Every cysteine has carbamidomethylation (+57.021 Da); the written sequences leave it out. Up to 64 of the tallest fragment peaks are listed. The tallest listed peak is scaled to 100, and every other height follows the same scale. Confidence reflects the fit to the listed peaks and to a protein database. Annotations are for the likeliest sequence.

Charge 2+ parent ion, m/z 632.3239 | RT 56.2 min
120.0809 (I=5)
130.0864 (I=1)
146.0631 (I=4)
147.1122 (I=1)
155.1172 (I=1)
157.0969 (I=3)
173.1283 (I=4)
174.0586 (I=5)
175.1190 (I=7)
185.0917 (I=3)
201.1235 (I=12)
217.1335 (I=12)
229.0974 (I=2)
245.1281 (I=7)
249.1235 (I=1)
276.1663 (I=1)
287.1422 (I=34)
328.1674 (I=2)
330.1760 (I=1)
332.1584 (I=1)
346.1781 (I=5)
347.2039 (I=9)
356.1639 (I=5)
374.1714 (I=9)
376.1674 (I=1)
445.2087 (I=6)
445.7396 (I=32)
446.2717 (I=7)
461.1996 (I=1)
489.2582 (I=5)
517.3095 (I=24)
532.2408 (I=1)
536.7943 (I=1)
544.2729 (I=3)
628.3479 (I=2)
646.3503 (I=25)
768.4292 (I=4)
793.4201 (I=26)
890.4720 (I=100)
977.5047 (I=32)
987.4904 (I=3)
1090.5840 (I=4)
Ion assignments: F immonium at 120.08, a1 at 146.06, internal-SP-CO at 157.10, internal-LS-CO at 173.13, b1 at 174.06, y1 at 175.12, internal-SP at 185.09, internal-LS at 201.12, internal-PF-CO at 217.13, internal-PF at 245.13, y2 at 276.17, b2 at 287.14, y3-NH3 at 330.18, internal-SPF at 332.16, a3 at 346.18, y3 at 347.20, b3-H2O at 356.16, b3 at 374.17, internal-PFEA at 445.21, y8²⁺ at 445.74, y4 at 446.27, internal-SPFE at 461.20, y9²⁺ at 489.26, y5 at 517.31, y10-H2O²⁺ at 536.79, internal-PFEAV at 544.27, y6 at 646.35, y7 at 793.42, y8 at 890.47, y9 at 977.50, y10 at 1090.58
Peptide candidates:
1) (ac)-MLSPFEAVATR (prob. 99%)
Modifications: acetylation on the N-terminus; Formula: C56H90N14O17S; Bonds covered: 10 of 10; From protein: HAUS augmin-like complex subunit 8 (HAUS8, Q9BT25); Species: Homo sapiens; Measured neutral mass: 1262.633 Da; Residues whose order the peaks leave open: none

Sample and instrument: The material is from Homo sapiens. Peptide fragmentation: HCD.